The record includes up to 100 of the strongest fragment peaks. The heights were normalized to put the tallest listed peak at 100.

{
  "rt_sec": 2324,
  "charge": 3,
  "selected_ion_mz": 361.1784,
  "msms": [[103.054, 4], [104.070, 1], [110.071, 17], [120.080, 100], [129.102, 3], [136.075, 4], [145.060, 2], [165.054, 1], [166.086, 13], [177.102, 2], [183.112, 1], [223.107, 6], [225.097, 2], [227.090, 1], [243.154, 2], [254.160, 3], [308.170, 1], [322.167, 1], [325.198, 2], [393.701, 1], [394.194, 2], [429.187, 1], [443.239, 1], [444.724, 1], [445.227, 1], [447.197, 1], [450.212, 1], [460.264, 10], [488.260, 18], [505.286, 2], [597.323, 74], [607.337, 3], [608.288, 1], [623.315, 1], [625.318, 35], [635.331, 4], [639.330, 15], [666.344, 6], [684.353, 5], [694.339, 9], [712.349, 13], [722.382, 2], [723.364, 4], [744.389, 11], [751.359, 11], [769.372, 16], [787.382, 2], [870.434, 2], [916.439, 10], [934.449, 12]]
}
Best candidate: FPRAYHSGF
Confidence in the match: firm, 99%
Modifications: none; Chemical formula: C52H68N14O12; Theoretical neutral mass: 1080.5141 Da; Explained intensity: 54%; Bond coverage: 4 of 8; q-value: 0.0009
Fragment ions:
ion	m/z
y1 +F	166.086
y2 +G	223.107
y4 +HS	447.197
y8	934.449
b5	635.331
b8 +HSG	916.439
y4-H2O	429.187
b8-NH3++	450.212
a5	607.337
PRA internal	325.198
PRAY internal	488.260
PRAYH internal	625.318
PRAYHS internal	712.349
imm H	110.071
imm F	120.080
imm Y	136.075

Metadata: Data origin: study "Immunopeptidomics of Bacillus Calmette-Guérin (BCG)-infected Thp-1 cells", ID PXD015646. The sample: organism: Homo sapiens infected with Mycobacterium bovis BCG; strain: THP-1; material: macrophage-like cells (PMA-differentiated); treatment: infection with BCG-GFP; extract: HLA class I-bound peptides (W6/32 immunoprecipitation); fraction: pooled odd HPLC fractions. The peptides were measured without protease digestion. The measurements were made on Orbitrap Fusion Lumos.